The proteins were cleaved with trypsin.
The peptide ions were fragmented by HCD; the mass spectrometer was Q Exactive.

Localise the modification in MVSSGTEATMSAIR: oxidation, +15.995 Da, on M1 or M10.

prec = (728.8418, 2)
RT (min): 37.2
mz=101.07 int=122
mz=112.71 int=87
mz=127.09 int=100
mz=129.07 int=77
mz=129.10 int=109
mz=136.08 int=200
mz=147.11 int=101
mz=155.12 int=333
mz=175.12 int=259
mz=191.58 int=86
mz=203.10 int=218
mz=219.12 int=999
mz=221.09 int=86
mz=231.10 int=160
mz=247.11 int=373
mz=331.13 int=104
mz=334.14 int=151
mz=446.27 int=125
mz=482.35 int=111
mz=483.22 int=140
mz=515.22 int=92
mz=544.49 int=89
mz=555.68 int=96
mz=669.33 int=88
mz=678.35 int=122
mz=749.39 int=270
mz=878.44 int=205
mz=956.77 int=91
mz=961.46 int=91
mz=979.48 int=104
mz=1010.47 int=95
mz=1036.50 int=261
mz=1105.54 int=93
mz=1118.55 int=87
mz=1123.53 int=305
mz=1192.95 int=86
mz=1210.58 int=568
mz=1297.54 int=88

The answer is M1, corresponding to M(+15.99)VSSGTEATMSAIR. What is seen for b2 at 247.11, y11 at 1123.53 and y12 at 1210.58 fits M1 and does not fit M10.

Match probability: 99%
Marked peaks:
- 175.12: y1
- 203.10: TE-CO internal
- 219.12: a2
- 231.10: TE internal
- 247.11: b2
- 334.14: b3
- 446.27: y4
- 678.35: y6
- 749.39: y7
- 878.44: y8
- 961.46: y9-H2O
- 979.48: y9
- 1036.50: y10
- 1105.54: y11-H2O
- 1123.53: y11
- 1210.58: y12